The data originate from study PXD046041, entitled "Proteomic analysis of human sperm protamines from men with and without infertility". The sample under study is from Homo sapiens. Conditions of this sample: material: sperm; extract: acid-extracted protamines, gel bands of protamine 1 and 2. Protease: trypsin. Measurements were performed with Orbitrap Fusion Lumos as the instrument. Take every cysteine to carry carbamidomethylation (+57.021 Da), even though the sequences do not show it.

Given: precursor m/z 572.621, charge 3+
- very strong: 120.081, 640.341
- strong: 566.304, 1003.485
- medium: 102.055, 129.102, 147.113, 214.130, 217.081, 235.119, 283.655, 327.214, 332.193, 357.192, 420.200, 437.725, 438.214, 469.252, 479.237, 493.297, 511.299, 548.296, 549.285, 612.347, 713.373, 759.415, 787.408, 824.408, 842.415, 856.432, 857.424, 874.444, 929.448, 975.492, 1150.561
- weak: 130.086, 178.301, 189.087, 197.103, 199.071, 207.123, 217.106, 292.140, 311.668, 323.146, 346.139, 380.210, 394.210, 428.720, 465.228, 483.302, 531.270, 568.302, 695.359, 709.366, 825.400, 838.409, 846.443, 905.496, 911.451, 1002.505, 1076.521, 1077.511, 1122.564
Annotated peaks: immonium F 120.081 | b6 640.341 | y5 566.304 | b9 1003.485 | y8 929.448 | b7 787.408 | y6 713.373 | y3 332.193 | y4 469.252 | b5 511.299 | a6 612.347 | immonium E 102.055 | y5²⁺ 283.655 | y7 842.415 | b3 327.214 | b8-H2O 856.432 | b8 874.444 | a9 975.492 | y1 147.113 | internal PH 235.119 | a7 759.415 | b10 1150.561 | internal PHGQ 420.200 | internal SE 217.081 | b8²⁺ 437.725 | b2 214.130 | y6²⁺ 357.192 | y1-H2O 129.102 | b6-H2O²⁺ 311.668 | b7²⁺ 394.210 | y1-NH3 130.086 | y9 1076.521 | b2-NH3 197.103 | internal SE-H2O 199.071 | y8²⁺ 465.228 | internal SE-CO 189.087 | b8-H2O²⁺ 428.720 | a10 1122.564 | internal PH-CO 207.123 | internal HGQ 323.146 | internal PHG 292.140 | a5 483.302 | a8 846.443
Proposed sequence: GRLPSEFSQ(deam)FPHGQK, 0.99
Modifications: deamidation on Q9; Formula: C77H114N22O23; Monoisotopic mass: 1714.8427 Da; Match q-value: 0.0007; From protein: Semenogelin-1 (SEMG1, P04279); Residues: 30-44